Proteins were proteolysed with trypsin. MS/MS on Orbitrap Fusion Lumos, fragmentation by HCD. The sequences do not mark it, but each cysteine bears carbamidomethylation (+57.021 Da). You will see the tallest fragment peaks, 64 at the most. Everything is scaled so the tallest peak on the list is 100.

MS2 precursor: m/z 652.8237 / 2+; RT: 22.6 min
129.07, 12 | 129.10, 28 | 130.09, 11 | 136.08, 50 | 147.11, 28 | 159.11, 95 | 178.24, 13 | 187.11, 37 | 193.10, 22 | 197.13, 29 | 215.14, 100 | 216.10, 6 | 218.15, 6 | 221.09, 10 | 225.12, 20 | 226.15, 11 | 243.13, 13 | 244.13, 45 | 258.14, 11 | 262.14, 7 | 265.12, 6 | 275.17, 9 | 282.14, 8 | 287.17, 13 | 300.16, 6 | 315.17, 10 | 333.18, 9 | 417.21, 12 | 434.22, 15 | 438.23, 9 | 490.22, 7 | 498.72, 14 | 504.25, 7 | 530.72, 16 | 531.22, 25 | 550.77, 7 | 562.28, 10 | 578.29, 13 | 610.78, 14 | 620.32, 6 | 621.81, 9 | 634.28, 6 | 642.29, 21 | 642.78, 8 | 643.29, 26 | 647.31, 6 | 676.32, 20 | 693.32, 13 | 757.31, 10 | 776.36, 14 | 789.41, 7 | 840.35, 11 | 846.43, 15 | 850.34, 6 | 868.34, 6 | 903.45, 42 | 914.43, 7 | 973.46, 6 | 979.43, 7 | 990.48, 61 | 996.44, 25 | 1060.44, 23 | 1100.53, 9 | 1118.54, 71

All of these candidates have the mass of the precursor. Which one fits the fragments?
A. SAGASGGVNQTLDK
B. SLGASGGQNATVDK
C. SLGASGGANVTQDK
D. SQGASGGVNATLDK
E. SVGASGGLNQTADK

SVGASGGLNQTADK (E). Counting the matched b and y ions gives 3 for A, 3 for B, 3 for C, 3 for D and 14 for E.

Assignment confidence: 0.99
Matched peaks: 147.11 is y1 +K, 262.14 is y2 +D, 333.18 is y3 +A, 434.22 is y4 +T, 562.28 is y5 +Q, 676.32 is y6 +N, 789.41 is y7 +L, 846.43 is y8 +G, 903.45 is y9 +G, 990.48 is y10 +S, 1118.54 is y12 +GA, 187.11 is b2 +SV, 244.13 is b3 +G, 315.17 is b4 +A, 129.10 is y1-H2O, 130.09 is y1-NH3, 973.46 is y10-NH3, 1100.53 is y12-H2O, 550.77 is y12-H2O++, 159.11 is a2, 287.17 is a4, 129.07 is GA internal, 216.10 is GAS internal